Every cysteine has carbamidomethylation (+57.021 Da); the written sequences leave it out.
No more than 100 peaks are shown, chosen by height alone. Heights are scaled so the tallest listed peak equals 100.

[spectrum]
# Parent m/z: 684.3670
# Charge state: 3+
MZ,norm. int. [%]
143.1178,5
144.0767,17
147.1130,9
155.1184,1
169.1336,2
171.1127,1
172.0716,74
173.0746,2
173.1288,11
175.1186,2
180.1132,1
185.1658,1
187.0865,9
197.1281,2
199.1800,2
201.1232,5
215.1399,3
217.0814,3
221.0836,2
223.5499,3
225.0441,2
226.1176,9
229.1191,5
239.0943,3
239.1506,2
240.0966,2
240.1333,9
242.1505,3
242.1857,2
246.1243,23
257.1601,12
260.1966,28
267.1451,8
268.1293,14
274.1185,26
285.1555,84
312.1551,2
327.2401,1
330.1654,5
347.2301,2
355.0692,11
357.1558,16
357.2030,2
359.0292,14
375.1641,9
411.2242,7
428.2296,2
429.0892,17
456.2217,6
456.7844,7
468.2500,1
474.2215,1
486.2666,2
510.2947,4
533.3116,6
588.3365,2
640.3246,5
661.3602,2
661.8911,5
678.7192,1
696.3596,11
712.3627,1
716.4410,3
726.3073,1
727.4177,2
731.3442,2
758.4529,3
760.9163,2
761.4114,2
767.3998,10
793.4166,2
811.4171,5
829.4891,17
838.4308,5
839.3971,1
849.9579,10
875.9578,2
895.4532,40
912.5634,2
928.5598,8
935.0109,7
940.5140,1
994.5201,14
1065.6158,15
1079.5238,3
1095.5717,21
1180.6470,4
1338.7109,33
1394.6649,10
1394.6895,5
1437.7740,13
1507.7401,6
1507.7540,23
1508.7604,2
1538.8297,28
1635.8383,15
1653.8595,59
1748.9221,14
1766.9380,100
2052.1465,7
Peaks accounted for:
143.1178 → internal-GI-CO
144.0767 → a(2)
147.1130 → y(1)
171.1127 → internal-GI
172.0716 → b(2)
173.0746 → b(2) iso1
173.1288 → internal-TV-CO
201.1232 → internal-TV
217.0814 → internal-DT
229.1191 → internal-ID
242.1857 → y(2)-H2O
257.1601 → a(3)
260.1966 → y(2)
267.1451 → b(3)-H2O
268.1293 → b(3)-NH3
285.1555 → b(3)
312.1551 → internal-IDT-H2O
330.1654 → internal-IDT
533.3116 → y(9)²⁺
696.3596 → b(7)-NH3
758.4529 → y(6)
760.9163 → y(14)-H2O²⁺
761.4114 → y(14)-NH3²⁺
829.4891 → y(7)
928.5598 → y(8)
940.5140 → y(17)²⁺
1065.6158 → y(9)
1180.6470 → y(10)
1338.7109 → y(12)
1437.7740 → y(13)
1538.8297 → y(14)
1635.8383 → y(15)-H2O
1653.8595 → y(15)
1748.9221 → y(16)-H2O
1766.9380 → y(16)
Call: NGIIDTVGTDHVANRLDIK
ID confidence: very strong, 99%
Alternative assignments: n/a
Formula: C87H147N27O30
Intensity explained: 60%
Protein: Putative amidohydrolase family protein (NVIE_001640, A0A060HC53)
Protein positions: 317-335
Taxon: Nitrososphaera viennensis

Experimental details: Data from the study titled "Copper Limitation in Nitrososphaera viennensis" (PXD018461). Derived from Nitrososphaera viennensis EN76. Sample conditions: strain: EN76; material: cells; treatment: copper limitation (TETA chelator); time: 13 days; extract: TRIzol protein extract. The proteins had been digested by trypsin. The instrument used was Q Exactive Plus. The software merged each recognised isotope cluster into one peak at charge 1.